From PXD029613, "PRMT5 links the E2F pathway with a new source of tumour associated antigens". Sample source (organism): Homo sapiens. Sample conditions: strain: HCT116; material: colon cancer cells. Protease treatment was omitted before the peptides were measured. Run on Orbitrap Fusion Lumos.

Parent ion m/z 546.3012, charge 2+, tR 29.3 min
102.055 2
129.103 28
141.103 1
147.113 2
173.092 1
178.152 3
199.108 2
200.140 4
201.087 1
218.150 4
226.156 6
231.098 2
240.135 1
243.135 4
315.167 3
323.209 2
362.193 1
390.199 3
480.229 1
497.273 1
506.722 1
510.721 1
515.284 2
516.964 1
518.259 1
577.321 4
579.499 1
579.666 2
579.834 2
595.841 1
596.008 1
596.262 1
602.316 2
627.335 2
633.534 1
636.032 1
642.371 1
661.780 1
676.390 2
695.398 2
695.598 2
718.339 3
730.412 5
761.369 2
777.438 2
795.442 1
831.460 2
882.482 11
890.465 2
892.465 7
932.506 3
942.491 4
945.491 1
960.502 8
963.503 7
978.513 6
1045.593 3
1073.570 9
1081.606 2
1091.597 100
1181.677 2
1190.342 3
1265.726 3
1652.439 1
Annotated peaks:
ion	m/z
imm E	102.055
b2	200.140
y2-H2O	243.135
b3	315.167
y3	362.193
b5-H2O	497.273
b5	515.284
y5	577.321
b6	602.316
y6	676.390
b7	730.412
y7	777.438
b8	831.460
y8	892.465
a9	932.506
b9-H2O	942.491
y9-H2O	945.491
b9	960.502
y9	963.503
precursor	1091.597
Call: KADTVSKTEL
Estimated probability: 99%
Chemical formula: C46H82N12O18; Theoretical neutral mass: 1090.5870 Da; Precursor error: +0.8 ppm; Bond coverage: 9 of 9; Protein match: Septin-10 (SEPTIN10, Q9P0V9); Residues: 209-218; Taxon: Homo sapiens; Neutral mass: 1090.588 Da